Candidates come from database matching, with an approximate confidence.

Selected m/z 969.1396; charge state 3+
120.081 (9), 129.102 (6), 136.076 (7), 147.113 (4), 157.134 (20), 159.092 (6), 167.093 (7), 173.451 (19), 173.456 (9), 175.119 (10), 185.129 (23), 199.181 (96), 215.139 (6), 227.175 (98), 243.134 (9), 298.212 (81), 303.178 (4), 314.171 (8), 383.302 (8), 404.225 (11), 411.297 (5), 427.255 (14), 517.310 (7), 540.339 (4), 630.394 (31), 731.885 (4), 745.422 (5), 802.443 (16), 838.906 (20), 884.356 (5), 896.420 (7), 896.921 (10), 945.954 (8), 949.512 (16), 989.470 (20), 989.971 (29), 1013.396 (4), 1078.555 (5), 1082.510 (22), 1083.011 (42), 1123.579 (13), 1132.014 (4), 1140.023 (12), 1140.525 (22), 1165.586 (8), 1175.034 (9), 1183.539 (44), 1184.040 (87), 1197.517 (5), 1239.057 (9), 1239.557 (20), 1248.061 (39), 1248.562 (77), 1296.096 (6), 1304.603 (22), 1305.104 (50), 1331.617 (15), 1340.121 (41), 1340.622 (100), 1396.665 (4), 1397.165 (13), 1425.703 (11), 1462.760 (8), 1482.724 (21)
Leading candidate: ILALESDWSVDH[Carbamidomethyl]GPYSEFGDLLTQR, 0.90
PTMs: carbamidomethylation on H12
Chemical formula: C130H193N33O43
Monoisotopic mass: 2904.3930 Da
Share of listed intensity explained: 93%
Cleavages seen: 23 of 24
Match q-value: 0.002
Taxon: Sulfurospirillum multivorans
Order taken from the database: P14-Y15
Ion assignments: 175.119 [y(1)+], 303.178 [y(2)+], 404.225 [y(3)+], 517.310 [y(4)+], 630.394 [y(5)+], 745.422 [y(6)+], 802.443 [y(7)+], 949.512 [y(8)+], 1078.555 [y(9)+], 1165.586 [y(10)+], 1425.703 [y(12)+], 1482.724 [y(13)+], 838.906 [y(14)++], 896.420 [y(15)++], 945.954 [y(16)++], 989.470 [y(17)++], 1082.510 [y(18)++], 1140.023 [y(19)++], 1183.539 [y(20)++], 1248.061 [y(21)++], 1304.603 [y(22)++], 1340.121 [y(23)++], 1396.665 [y(24)++], 227.175 [b(2)+], 298.212 [b(3)+], 411.297 [b(4)+], 540.339 [b(5)+], 1175.034 [y(20)-NH3++], 1239.057 [y(21)-H2O++], 1239.557 [y(21)-NH3++], 1296.096 [y(22)-NH3++], 1331.617 [y(23)-NH3++], 199.181 [a(2)+], 383.302 [a(4)+], 157.134 [int LA-CO], 185.129 [int LA], 215.139 [int LT], 243.134 [int LE], 314.171 [int ALE], 427.255 [int LALE], 120.081 [imm(F)], 136.076 [imm(Y)], 159.092 [imm(W)], 896.921 [y(15)++ M+1], 989.971 [y(17)++ M+1], 1083.011 [y(18)++ M+1], 1140.525 [y(19)++ M+1], 1184.040 [y(20)++ M+1], 1248.562 [y(21)++ M+1], 1305.104 [y(22)++ M+1], 1340.622 [y(23)++ M+1], 1397.165 [y(24)++ M+1]

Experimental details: The study covers Sulfurospirillum multivorans and Sulfurospirillum cavolei NBRC 109482. Recorded for this sample: material: cells; extract: crude extract, short SDS gel cleanup. The enzyme used for digestion was trypsin. Acquisition: HCD on Orbitrap Fusion.